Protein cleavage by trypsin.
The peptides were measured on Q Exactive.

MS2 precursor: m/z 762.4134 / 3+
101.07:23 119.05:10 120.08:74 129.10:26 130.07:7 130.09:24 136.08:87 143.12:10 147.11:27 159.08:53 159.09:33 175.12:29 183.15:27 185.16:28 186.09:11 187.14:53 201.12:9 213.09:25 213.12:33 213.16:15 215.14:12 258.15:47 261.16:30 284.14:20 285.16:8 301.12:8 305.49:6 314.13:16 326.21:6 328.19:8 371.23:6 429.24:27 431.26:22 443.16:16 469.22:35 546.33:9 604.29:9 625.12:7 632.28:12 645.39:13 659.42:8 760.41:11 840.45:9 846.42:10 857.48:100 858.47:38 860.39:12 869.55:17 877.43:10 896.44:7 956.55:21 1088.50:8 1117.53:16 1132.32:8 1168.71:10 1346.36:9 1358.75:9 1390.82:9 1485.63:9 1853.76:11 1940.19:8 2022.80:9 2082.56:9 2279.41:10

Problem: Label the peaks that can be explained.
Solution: 147.11 -> y_1, 431.26 -> y_4, 645.39 -> y_6, 760.41 -> y_7, 857.48 -> y_8, 429.24 -> y_8^2+, 956.55 -> y_9, 1168.71 -> y_11, 159.08 -> b_2, 258.15 -> b_3, 371.23 -> b_4, 1117.53 -> b_10, 129.10 -> y_1-H2O, 130.09 -> y_1-NH3, 840.45 -> y_8-NH3, 285.16 -> internal ING, 314.13 -> internal PDT, 328.19 -> internal VID, 469.22 -> internal PWGQ, 632.28 -> internal PWGQY, 101.07 -> immonium Q, 136.08 -> immonium Y, 159.09 -> immonium W

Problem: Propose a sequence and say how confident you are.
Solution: {"SAVIDPWGQYIVVPDTINGIK": "high, 99%"}

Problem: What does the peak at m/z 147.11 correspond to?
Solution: The annotation at m/z 147.11 is y_1, which stands for the last residue (K), charge 1+.

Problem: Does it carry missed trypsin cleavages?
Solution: Zero missed sites.